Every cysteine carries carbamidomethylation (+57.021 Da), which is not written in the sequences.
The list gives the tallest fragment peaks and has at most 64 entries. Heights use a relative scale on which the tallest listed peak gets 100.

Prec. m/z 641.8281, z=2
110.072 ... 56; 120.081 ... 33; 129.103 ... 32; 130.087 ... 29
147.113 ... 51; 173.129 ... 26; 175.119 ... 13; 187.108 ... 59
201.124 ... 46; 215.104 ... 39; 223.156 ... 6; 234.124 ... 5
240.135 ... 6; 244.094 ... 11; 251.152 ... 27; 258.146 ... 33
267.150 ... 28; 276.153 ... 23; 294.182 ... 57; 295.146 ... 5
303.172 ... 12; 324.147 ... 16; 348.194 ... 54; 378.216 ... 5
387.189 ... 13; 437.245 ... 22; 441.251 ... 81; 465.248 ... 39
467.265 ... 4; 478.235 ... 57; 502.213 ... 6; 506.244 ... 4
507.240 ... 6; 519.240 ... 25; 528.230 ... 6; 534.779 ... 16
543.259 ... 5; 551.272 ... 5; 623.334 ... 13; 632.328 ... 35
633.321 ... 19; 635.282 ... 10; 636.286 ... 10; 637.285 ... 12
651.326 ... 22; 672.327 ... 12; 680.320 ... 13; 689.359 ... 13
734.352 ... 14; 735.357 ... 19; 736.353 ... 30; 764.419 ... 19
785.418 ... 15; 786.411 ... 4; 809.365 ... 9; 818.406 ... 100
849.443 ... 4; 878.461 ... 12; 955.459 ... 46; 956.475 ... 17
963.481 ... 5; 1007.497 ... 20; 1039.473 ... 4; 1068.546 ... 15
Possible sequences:
1. DVLHWLNEEK (firm)
Modified residues: none; Calculated monoisotopic mass: 1281.6354 Da; Intensity explained: 58%; Protein: Serine/threonine-protein phosphatase 6 regulatory subunit 2 (PPP6R2, O75170); Species: Homo sapiens; Neutral mass: 1281.642 Da
Assigned peaks:
110.072: immonium H
129.103: y1-18
130.087: y1-17
147.113: y1
187.108: a2
215.104: b2
223.156: int. LH-28
244.094: int. NE
251.152: int. LH
258.146: y2-18
276.153: y2
324.147: int. HW
387.189: y3-18
465.248: b4
478.235: y7^2
502.213: y4-17
519.240: y4
534.779: y8^2
543.259: int. WLNE
551.272: int. HWLN
623.334: a5
632.328: y5
633.321: prec-17^2
651.326: b5
764.419: b6
818.406: y6
878.461: b7
955.459: y7
1007.497: b8
1068.546: y8

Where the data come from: The sample originates from Homo sapiens. Precursors were fragmented using HCD.